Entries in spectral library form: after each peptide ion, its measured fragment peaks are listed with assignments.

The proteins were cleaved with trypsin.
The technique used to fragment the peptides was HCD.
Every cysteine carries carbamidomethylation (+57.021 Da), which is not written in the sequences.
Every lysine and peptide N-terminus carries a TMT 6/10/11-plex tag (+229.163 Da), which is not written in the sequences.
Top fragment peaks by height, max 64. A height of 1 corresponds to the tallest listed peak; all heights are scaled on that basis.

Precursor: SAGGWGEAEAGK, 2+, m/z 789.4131
1422.7063|0.223  1420.6956|0.388  1419.6992|0.095  1405.6895|0.033
1402.6786|0.048  1401.6824|0.030  1348.6682|0.091  1330.6500|0.028
1261.6263|0.080[y11]  1235.5924|0.051  1220.5677|0.045  1202.5507|0.061[b11]
1190.5907|0.111[y10]  1145.5303|0.088[b10]  1141.5940|0.060  1133.5685|0.071[y9]
1107.5323|0.035  1076.5487|0.046[y8]  1074.4968|0.226[b9]  1056.4862|0.026[b9-H2O]
1050.5151|0.026  1046.5004|0.061[a9]  945.4539|0.149[b8]  917.4570|0.054[a8]
890.4707|0.210[y7]  874.4180|0.287[b7]  846.4226|0.107[a7]  833.4510|0.077[y6]
780.9116|0.031[prec-H2O^2+ isotope]  780.4096|0.027[prec-H2O^2+]  745.3769|0.140[b6]  704.4078|0.199[y5]
688.3572|0.143[b5]  660.3612|0.222[a5]  633.3713|0.138[y4]  528.3306|0.024
504.3303|0.263[y3]  502.2788|0.195[b4]  474.2831|0.054[a4]  471.3087|0.040
445.2582|0.157[b3]  433.2940|0.232[y2]  388.2365|0.150[b2]  376.2726|0.172[y1]
370.2256|0.032[b2-H2O]  360.2418|0.121[a2]  343.2512|0.055  317.1998|0.283[b1]
315.2571|0.037  289.2054|0.144[a1]  248.1789|0.040  244.1061|0.024[internal-GW]
230.1686|1.000[intact tag]  226.1171|0.024  201.0850|0.032[internal-EA]  188.1584|0.122
186.1514|0.046  176.1583|0.082  175.1546|0.044  175.1173|0.062
173.1480|0.052  159.0905|0.061[imm W]  158.1345|0.029  110.0703|0.030
Confidence: confident

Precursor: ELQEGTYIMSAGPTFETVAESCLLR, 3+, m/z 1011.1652
1737.8320|0.096[y16]  1579.7687|0.247[y14]  1522.7450|0.312[y13]  1425.6965|0.109[y12]
1324.6465|0.197[y11]  1294.6475|0.155[b9]  1177.5778|0.374[y10]  1163.6074|0.385[b8]
1126.6614|0.137  1050.5228|0.933[b7]  1048.5376|0.385[y9]  1032.5118|0.214[b7-H2O]
1022.5287|0.263[a7]  1000.5832|0.102  947.4919|0.240[y8]  906.4296|0.282
887.4603|0.849[b6]  874.4415|0.133  869.4491|0.540[b6-H2O]  859.4724|0.159
848.4233|0.467[y7]  786.4141|0.285[b5]  777.3881|0.151[y6]  729.3915|0.369[b4]
701.4371|0.299  648.3444|0.271[y5]  642.3491|0.111  641.3453|0.104
600.3506|0.369[b3]  524.2669|0.194  523.3403|0.095  516.7601|0.181
502.7637|0.130  489.3558|0.126  473.3253|0.217  472.2937|0.164[b2]
453.2314|0.106  444.2347|0.134  435.2291|0.188  425.2592|0.133
384.2107|0.096  376.2733|0.517  359.2106|0.167[b1]  349.1373|0.144
301.1120|0.118  271.1273|0.113  248.1792|0.092  244.0912|0.094
238.1170|0.113  230.1689|0.689[intact tag]  212.1017|0.098  211.1428|0.091
199.1069|0.138[internal-PT]  198.0748|0.156  181.0957|0.159[internal-PT-H2O]  175.1177|0.478[y1]
173.1272|0.095  171.1115|0.136[internal-VA]  169.1325|0.101  159.0752|0.096[internal-GT]
155.0805|0.136[internal-GP]  136.0747|1.000[imm Y]  120.0798|0.335[imm F]  110.0704|0.093
Confidence: confident

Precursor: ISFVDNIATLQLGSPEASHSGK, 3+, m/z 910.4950
1431.7955|0.034[b11]  1409.7129|0.037[y12-NH3]  1303.7340|0.035[b10]  1298.6819|0.097[y11]
1285.7255|0.036[b10-H2O]  1190.6533|0.119[b9]  1185.5969|0.215[y10]  1172.6426|0.182[b9-H2O]
1167.5867|0.037[y10-H2O]  1146.6252|0.033  1128.5745|0.073[y9]  1089.6060|0.183[b8]
1041.5447|0.321[y8]  1023.5321|0.031[y8-H2O]  1018.5689|0.235[b7]  990.5749|0.073[a7]
944.4925|0.056[y7]  905.4857|1.000[b6]  904.4802|0.027  877.4915|0.042[a6]
815.4507|0.147[y6]  791.4440|0.486[b5]  744.4145|0.221[y5]  726.3995|0.025[y5-H2O]
676.4180|0.269[b4]  657.3834|0.223[y4]  595.8301|0.049  593.3032|0.034[y10^2+]
586.8255|0.025  578.3120|0.037  577.3506|0.248[b3]  549.3550|0.037[a3]
545.3071|0.042  521.2767|0.153[y8^2+]  520.3254|0.392[y3]  509.7886|0.158
501.2770|0.034  495.7920|0.031  487.2782|0.054  453.2474|0.075
433.2944|0.212[y2]  430.2835|0.087[b2]  408.2297|0.049[y6^2+]  396.2255|0.026
376.2733|0.047[y1]  372.7114|0.030[y5^2+]  343.2521|0.072[b1]  343.1956|0.028[internal-TLQ]
338.7130|0.030  329.1959|0.069[y4^2+]  315.2576|0.051[a1]  298.1379|0.065[internal-PEA]
268.1639|0.047  242.1486|0.088[internal-LQ]  230.1688|0.176[intact tag]  230.0758|0.077[internal-DN]
227.1013|0.068[internal-PE]  225.0970|0.045[internal-SH]  215.1378|0.038[internal-TL]  199.1066|0.033[internal-PE-CO]
197.1274|0.027[internal-TL-H2O]  187.1428|0.066[internal-TL-CO]  173.0909|0.035[internal-AT]  110.0705|0.087[imm H]
Confidence: confident

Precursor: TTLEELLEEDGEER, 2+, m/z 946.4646
1737.8063|0.214  1735.7963|0.363  1734.7959|0.148  1717.7809|0.081
1663.7609|0.110  1562.7140|0.172  1561.7050|0.047[y13]  1461.6676|0.133
1460.6758|0.048[y12]  1403.7073|0.117  1402.7074|0.059[b10]  1348.5846|0.128
1347.5806|0.070[y11]  1219.5425|0.131  1218.5398|0.086[y10]  1159.6401|0.104[b8 isotope]
1158.6364|0.081[b8]  1090.5011|0.115[y9 isotope]  1089.4976|0.092[y9]  1029.5956|0.140[b7]
976.4143|0.088[y8]  937.9602|0.116  924.9516|0.084  916.5120|0.316[b6]
888.5184|0.059[a6]  863.3315|0.071[y7]  821.4500|0.045  803.4288|0.549[b5]
775.4340|0.097[a5]  734.2898|0.139[y6]  674.3873|0.301[b4]  646.3938|0.061[a4]
605.2485|0.161[y5]  588.2205|0.050[y5-NH3]  545.3457|0.159[b3]  517.3510|0.084[a3]
490.2223|1.000[y4]  432.2629|0.246[b2]  414.2526|0.051[b2-H2O]  404.2682|0.074[a2]
388.2372|0.080  376.2735|0.185  372.1744|0.063[internal-LEE]  331.2159|0.228[b1]
304.1597|0.435[y2]  303.2210|0.144[a1]  287.1900|0.072  287.1332|0.101[y2-NH3]
269.1231|0.097  259.0909|0.071[internal-EE]  243.1325|0.081[internal-LE]  241.0805|0.061[internal-EE-H2O]
230.1689|0.623[intact tag]  215.1377|0.050[internal-TL]  188.1583|0.083  187.0701|0.074[internal-GE]
176.1584|0.081  175.1551|0.052  175.1177|0.542[y1]  173.1483|0.076
158.0913|0.107[y1-NH3]  116.0697|0.065  112.0861|0.054[imm R-NH3]  110.0705|0.091
Confidence: confident

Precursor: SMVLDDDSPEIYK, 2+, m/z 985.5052
1813.8837|0.085  1812.8735|0.061  1795.8673|0.031  1741.8439|0.028
1523.7760|0.036  1432.6764|0.048[b11 isotope]  1431.6744|0.041[b11]  1423.7032|0.067[y10]
1404.6869|0.029[a11 isotope]  1403.6881|0.026[a11]  1318.5922|0.156[b10]  1311.6259|0.073[y9 isotope]
1310.6244|0.067[y9]  1300.5824|0.025[b10-H2O]  1290.5912|0.048[a10]  1195.5951|0.093[y8]
1092.4996|0.168[b8]  1080.5674|0.087[y7]  1074.4886|0.049[b8-H2O]  1064.5055|0.052[a8]
1005.4679|0.418[b7]  987.4578|0.038[b7-H2O]  977.0022|0.040  965.5427|0.250[y6]
933.4814|0.027  890.4412|0.243[b6]  878.5115|0.330[y5]  781.4591|0.030[y4]
775.4158|0.355[b5]  721.3853|0.036  677.4156|0.026  668.4120|0.030
660.3894|0.211[b4]  652.4177|0.246[y3]  632.3955|0.031[a4]  547.3067|0.503[b3]
539.3349|0.434[y2]  519.3123|0.203[a3]  448.2397|0.569[b2]  442.3194|0.123
430.2300|0.052[b2-H2O]  420.2449|0.192[a2]  414.3249|0.025  384.2193|0.027
376.2732|0.425[y1]  340.1847|0.048[internal-PEI]  329.2366|0.159  317.2000|0.422[b1]
314.1322|0.037[internal-SPE]  313.2408|0.025  312.1896|0.027  301.2413|0.030
299.1898|0.030  289.2052|0.133[a1]  287.1895|0.024  248.1795|0.025
230.1687|1.000[intact tag]  227.1013|0.122[internal-PE]  199.1062|0.042[internal-PE-CO]  188.1583|0.078
186.1517|0.041  176.1585|0.070  175.1547|0.042  173.1480|0.069
Confidence: confident